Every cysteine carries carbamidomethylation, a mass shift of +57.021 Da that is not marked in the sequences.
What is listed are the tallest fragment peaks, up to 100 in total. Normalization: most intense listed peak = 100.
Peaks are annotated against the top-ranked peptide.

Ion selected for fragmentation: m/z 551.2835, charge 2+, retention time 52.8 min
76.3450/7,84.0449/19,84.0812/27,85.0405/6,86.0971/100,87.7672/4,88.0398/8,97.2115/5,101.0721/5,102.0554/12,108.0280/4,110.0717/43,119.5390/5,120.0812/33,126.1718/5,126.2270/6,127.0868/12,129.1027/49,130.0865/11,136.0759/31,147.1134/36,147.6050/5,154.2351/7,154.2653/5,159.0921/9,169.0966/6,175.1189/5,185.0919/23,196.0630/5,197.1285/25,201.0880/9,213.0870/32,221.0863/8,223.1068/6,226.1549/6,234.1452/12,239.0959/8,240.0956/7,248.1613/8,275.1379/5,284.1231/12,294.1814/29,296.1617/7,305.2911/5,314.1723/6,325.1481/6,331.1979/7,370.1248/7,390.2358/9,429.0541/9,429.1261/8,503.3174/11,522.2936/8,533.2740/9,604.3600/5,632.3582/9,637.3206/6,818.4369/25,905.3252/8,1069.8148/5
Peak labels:
y1 +K	147.11
y2 +S	234.15
y4 +GV	390.24
y5 +I	503.32
y6 +E	632.36
y7 +W	818.44
b2 +DP	213.09
b3 +A	284.12
y1-18	129.10
y1-17	130.09
a1	88.04
a2	185.09
imm(E-18)	84.04
imm(K-17)	84.08
imm(L/I)	86.10
imm(E)	102.06
imm(W)	159.09
Leading candidate: DPAWEIGVSK 0.99
Chemical formula: C50H76N12O16
Theoretical neutral mass: 1100.5502 Da
Matched intensity: 50%
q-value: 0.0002
Protein match: RE62495p (SmydA-9, Q8SYH2)
Position in protein: 22-31
Protein's organism: Drosophila melanogaster
Neutral mass: 1100.552 Da

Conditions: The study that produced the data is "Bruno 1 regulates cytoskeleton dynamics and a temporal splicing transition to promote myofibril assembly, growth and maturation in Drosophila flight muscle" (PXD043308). Sample origin: Drosophila melanogaster. The protease here was trypsin. Spectra were acquired by HCD fragmentation; the instrument was Q Exactive HF.